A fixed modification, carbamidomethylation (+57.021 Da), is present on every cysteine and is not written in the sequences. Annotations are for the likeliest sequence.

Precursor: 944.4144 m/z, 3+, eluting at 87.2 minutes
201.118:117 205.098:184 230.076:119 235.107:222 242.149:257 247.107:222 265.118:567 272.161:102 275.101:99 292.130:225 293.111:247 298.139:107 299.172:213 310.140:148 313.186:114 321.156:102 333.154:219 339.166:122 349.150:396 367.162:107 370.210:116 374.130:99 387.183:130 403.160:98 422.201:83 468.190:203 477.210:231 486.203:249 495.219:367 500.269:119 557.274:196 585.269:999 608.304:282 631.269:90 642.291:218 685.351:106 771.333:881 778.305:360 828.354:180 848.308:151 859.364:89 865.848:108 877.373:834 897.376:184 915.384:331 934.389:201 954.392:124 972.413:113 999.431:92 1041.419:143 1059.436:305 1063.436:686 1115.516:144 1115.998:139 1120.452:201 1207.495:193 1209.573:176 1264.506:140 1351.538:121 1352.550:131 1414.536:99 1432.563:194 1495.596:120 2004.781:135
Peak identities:
- 310.140: y3 +FSG
- 367.162: y4 +G
- 495.219: y5 +Q
- 608.304: y6 +L
- 293.111: b2 +EY
- 631.269: b6
- 778.305: b7 +M[+15.9949]
- 877.373: b8 +V
- 934.389: b9 +G
- 1063.436: b10 +E
- 1120.452: b11 +G
- 1207.495: b12 +S
- 1264.506: b13 +G
- 1351.538: b14 +S
- 1495.596: b16 +GS
- 292.130: y3-H2O
- 349.150: y4-H2O
- 477.210: y5-H2O
- 275.101: b2-H2O
- 859.364: b8-H2O
- 265.118: a2
- 205.098: internal GF
- 230.076: internal ND
- 235.107: internal FS
- 242.149: internal LQ
- 272.161: internal SLA
- 299.172: internal LQG
- 313.186: internal ALQ
- 333.154: internal QGF
- 339.166: internal PGPS
- 374.130: internal GSND
- 387.183: internal DSLA
- 486.203: internal PGPSM[+15.9949]
- 585.269: internal PGPSM[+15.9949]V
- 1352.550: b14 isotope
Best match: EYPGPSM[+15.9949]VGEGSGSGSNDLDSLALQGFSG
P(correct): 99%
Modifications: oxidation on M7; Calculated mass: 2830.2239 Da; Precursor error: -0.9 ppm; Backbone bonds with an ion: 15 of 28; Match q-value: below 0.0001; Protein's organism: Sordaria macrospora; Residues the ladder does not order: E1-Y2, P3-S6, G15-S16, N17-A23, F27-G29

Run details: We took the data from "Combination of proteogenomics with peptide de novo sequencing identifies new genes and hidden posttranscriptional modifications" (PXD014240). Sample source (organism): Sordaria macrospora. Sample conditions: strain: R19027 (wild type); genotype: wild type; genome: PRJNA391581; material: mycelium; time: 7 days; medium: BMM liquid medium; method: trypsin digestion, pH 8. Enzymatic digestion was performed using trypsin.